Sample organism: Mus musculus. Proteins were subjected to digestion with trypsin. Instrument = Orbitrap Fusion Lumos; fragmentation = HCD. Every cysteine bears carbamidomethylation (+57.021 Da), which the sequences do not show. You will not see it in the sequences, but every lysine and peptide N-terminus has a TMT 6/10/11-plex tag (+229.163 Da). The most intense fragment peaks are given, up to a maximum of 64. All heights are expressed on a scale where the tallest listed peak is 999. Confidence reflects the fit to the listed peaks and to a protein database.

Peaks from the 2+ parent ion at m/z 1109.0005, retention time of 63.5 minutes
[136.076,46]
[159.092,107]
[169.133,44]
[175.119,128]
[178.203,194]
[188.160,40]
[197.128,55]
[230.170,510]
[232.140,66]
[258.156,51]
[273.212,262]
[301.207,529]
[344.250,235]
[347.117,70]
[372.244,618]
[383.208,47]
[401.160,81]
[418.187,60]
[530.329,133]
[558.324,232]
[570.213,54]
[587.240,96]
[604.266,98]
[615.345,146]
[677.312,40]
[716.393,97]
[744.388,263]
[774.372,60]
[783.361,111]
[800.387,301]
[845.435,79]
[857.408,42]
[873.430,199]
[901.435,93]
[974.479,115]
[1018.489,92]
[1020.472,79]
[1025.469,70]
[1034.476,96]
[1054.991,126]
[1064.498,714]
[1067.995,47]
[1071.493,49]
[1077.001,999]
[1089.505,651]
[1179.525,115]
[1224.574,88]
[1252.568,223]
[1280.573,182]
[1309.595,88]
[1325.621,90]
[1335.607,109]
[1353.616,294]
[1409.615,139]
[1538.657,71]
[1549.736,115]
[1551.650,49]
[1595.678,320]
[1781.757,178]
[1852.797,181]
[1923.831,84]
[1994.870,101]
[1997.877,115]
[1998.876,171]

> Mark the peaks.
- y1, 175.119
- b1, 301.207
- b2, 372.244
- b3, 558.324
- b4, 615.345
- b5, 744.388
- b6, 873.430
- b7, 974.479
- b8, 1089.505
- b9, 1252.568
- b10, 1353.616
- b12, 1549.736
- y2-CH4SO, 258.156
- y3-CH4SO, 418.187
- y4-CH4SO, 604.266
- y6-CH4SO, 800.387
- y7-CH4SO, 901.435
- y8-CH4SO, 1064.498
- y9-CH4SO, 1179.525
- y10-CH4SO, 1280.573
- y11-CH4SO, 1409.615
- y12-CH4SO, 1538.657
- y13-CH4SO, 1595.678
- y14-CH4SO, 1781.757
- y15-CH4SO, 1852.797
- b8-H2O, 1071.493
- b10-H2O, 1335.607
- a1, 273.212
- a2, 344.250
- a3, 530.329
- a5, 716.393
- a6, 845.435
- a9, 1224.574
- a10, 1325.621
- precursor-CH4SO^2, 1077.001
- PV-CO internal, 169.133
- PV internal, 197.128
- WC internal, 347.117
- PVW internal, 383.208
- Imm-Y, 136.076
- Imm-W, 159.092
- intact tag, 230.170

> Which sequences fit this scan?
  AAWGEETDYTPVWCM(+15.99)R - very strong

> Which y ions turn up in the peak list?
y1.

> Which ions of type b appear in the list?
b1, b2, b3, b4, b5, b6, b7, b8, b9, b10 and b12.

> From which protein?
Uroporphyrinogen decarboxylase (Urod, P70697), residues 22 to 37.

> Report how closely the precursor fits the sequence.
The calculated m/z equals 1109.0008; accordingly, the error equals -0.2 ppm.